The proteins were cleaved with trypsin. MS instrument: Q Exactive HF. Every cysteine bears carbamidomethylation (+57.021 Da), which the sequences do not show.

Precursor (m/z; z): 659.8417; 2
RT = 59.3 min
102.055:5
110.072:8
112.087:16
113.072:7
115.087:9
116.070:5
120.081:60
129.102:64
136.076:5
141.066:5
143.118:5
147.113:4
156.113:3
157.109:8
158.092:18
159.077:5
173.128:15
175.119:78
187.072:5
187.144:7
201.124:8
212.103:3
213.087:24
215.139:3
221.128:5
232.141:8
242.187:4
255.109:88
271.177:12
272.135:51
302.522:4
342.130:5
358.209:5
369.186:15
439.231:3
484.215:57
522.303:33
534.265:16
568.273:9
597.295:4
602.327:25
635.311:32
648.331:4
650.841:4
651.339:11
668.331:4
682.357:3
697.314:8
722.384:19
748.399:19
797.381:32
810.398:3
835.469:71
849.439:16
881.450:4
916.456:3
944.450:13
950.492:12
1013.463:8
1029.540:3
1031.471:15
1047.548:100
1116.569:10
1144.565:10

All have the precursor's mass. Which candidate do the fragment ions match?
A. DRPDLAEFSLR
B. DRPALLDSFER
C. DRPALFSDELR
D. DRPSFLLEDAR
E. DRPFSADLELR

A

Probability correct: 99%
Assigned peaks: 1047.548: y(9); 255.109: b(2)-NH3; 175.119: y(1); 835.469: y(7); 120.081: imm F; 484.215: b(4); 272.135: b(2); 522.303: y(4); 797.381: b(7); 602.327: y(10)++; 213.087: internal PD; 722.384: y(6); 158.092: y(1)-NH3; 112.087: imm R-NH3; 1031.471: b(9); 369.186: b(3); 173.128: internal SL-CO; 944.450: b(8); 950.492: y(8); 271.177: y(2)-NH3; 651.339: y(5); 1116.569: a(10); 1144.565: b(10); 201.124: internal SL; 157.109: y(1)-H2O; 1013.463: b(9)-H2O; 102.055: imm E; 358.209: y(3)-NH3; 650.841: parent-H2O++; 597.295: b(5); 668.331: b(6); 1029.540: y(9)-H2O; 916.456: a(8)
Probable co-eluting peptide: LKPDELAGGTFTLTNTGSR, charge 3, m/z 660.01; its peaks: 242.187: b(2); 534.265: y(5); 635.311: y(6); 748.399: y(7); 849.439: y(8)